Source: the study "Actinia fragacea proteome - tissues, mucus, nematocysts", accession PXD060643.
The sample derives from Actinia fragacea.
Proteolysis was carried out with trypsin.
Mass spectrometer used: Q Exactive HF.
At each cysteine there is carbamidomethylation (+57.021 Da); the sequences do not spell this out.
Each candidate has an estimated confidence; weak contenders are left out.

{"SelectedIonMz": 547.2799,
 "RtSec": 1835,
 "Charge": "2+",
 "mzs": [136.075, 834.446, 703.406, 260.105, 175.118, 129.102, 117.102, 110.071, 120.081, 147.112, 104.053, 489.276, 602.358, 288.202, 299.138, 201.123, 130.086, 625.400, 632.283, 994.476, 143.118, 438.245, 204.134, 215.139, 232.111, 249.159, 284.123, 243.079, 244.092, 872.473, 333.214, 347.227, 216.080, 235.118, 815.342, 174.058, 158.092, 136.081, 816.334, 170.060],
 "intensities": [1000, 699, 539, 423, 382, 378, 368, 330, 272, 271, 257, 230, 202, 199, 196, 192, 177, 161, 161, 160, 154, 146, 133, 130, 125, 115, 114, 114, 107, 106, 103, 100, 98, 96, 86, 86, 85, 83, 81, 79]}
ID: VCMTLVQSR
Probability correct: 0.99
Monoisotopic mass: 1092.5420 Da
Intensity explained: 35%
Backbone bonds with an ion: 6 of 8
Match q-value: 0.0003
Measured neutral mass: 1092.545 Da
Order not fixed by the main ion series: V6-S8
Fragment ions: 175.118 y1 | 489.276 y4 | 602.358 y5 | 703.406 y6 | 834.446 y7 | 994.476 y8 | 260.105 b2 | 158.092 y1-NH3 | 232.111 a2 | 104.053 M immonium